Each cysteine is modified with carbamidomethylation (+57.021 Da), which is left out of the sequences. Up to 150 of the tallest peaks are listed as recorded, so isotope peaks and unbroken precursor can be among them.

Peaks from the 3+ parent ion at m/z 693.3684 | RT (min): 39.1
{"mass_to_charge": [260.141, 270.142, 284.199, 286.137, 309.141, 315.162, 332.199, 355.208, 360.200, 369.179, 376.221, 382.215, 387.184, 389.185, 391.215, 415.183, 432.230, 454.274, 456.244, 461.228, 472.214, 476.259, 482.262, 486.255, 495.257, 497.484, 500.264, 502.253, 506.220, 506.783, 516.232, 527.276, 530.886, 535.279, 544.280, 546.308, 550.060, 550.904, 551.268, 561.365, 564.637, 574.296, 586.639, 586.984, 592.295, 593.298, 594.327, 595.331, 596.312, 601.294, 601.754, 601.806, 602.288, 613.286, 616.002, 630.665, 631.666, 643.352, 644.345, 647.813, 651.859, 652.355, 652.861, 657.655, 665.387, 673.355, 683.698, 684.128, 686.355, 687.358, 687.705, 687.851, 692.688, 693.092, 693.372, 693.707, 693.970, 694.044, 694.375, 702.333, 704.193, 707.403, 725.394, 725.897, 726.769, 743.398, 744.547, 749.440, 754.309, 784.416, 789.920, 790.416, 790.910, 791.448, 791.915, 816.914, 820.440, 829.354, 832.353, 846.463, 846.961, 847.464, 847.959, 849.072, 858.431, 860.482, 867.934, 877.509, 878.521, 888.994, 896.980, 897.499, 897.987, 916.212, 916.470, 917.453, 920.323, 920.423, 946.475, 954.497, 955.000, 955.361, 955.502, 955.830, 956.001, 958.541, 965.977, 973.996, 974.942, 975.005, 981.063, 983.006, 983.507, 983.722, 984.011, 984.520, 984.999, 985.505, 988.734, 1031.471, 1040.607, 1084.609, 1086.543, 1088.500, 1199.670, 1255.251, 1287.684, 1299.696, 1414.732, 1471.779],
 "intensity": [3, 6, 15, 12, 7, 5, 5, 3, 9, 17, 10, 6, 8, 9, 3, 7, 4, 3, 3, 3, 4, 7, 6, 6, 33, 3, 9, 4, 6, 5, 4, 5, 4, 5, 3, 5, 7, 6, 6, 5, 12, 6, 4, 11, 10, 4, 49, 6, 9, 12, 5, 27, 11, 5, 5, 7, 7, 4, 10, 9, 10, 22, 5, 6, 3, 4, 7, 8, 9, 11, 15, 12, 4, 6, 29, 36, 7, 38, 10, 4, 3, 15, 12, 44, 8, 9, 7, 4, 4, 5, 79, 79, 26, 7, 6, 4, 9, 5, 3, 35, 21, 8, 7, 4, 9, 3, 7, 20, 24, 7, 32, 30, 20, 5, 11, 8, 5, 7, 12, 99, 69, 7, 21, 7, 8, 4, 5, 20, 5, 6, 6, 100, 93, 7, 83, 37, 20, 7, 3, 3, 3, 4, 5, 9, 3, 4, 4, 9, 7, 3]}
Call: IGDTIEFRGPN(deam)GLLVYQGK (95%)
Mods: deamidation on N11; Calculated mass: 2077.0844 Da; Mass error: -0.5 ppm; Intensity explained: 55%; Backbone bonds with an ion: 13 of 18; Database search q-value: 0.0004; Neutral mass: 2077.083 Da; Stretches of unproven order: R8-P10, G12-L13, Q17-K19
Interpreted peaks: y3 = 332.199; y4 = 495.257; y5 = 594.327; y6 = 707.403; y8 = 877.509; y12++ = 651.859; y13++ = 725.394; y14++ = 789.920; y15++ = 846.463; y16++ = 896.980; y17++ = 954.497; y18++ = 983.006; b3 = 286.137; b4 = 387.184; b5 = 500.264; b10 = 1086.543; b11++ = 601.294; b13++ = 686.355; y3-NH3 = 315.162; y8-NH3 = 860.482; y12-NH3++ = 643.352; y18-H2O++ = 973.996; b4-H2O = 369.179; b5-H2O = 482.262; b9-H2O++ = 486.255; b10-NH3++ = 535.279; b11-H2O++ = 592.295; precursor-H2O+++ = 687.358; precursor-NH3+++ = 687.705; int LVY = 376.221; y5 isotope = 595.331; y14++ isotope = 790.416; y15++ isotope = 846.961; y15++ 2nd isotope = 847.464; y15++ 3rd isotope = 847.959; y17++ isotope = 955.000; y17++ 2nd isotope = 955.502; y17++ 3rd isotope = 956.001; y18++ isotope = 983.507; y18++ 2nd isotope = 984.011; y18++ 3rd isotope = 984.520

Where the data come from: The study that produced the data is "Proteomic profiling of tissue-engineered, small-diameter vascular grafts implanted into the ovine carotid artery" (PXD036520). The sample was taken from Ovis aries. The sample was digested using trypsin. The instrument was timsTOF Pro.